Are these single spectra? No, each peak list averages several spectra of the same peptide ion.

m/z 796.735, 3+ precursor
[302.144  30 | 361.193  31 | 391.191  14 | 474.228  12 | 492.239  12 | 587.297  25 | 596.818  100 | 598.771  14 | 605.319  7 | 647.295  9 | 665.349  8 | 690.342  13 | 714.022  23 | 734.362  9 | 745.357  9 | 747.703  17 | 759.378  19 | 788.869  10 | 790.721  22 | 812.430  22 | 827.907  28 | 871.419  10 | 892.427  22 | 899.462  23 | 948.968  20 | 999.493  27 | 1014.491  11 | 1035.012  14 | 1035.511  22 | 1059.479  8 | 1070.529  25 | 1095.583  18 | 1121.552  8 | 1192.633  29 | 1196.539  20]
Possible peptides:
#1 FTAATLEHGMHPPVSPKPEWR [99%]
Formula: C109H162N30O29S
Calculated mass: 2387.1845 Da
Share of listed intensity explained: 95%
Bond coverage: 14 of 20
From protein: Phosphoenolpyruvate carboxylase 1 (PEP1, P04711)
Protein positions: 694-714
Organism: Zea mays
Order not shown by the fragments: G9-M10, P13-V14, P16-E19, W20-R21
What each peak is: b3-H2O 302.144; y2 361.193; b4 391.191; b5-H2O 474.228; b5 492.239; y10++ 596.818; b11++ 598.771; b6 605.319; b12++ 647.295; y11++ 665.349; y18+++ 690.342; y19+++ 714.022; b7 734.362; b14++ 745.357; y20+++ 747.703; y13++ 759.378; b15++ 788.869; p-H2O+++ 790.721; y6 812.430; y14++ 827.907; b8 871.419; y15++ 892.427; y7 899.462; y16++ 948.968; y17++ 999.493; b19++ 1014.491; y18++ 1035.012; y18++ 13C 1035.511; b10 1059.479; y19++ 1070.529; y9 1095.583; y10 1192.633; b11 1196.539

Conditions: Taxonomy: Zea mays. The fragmentation method was CID.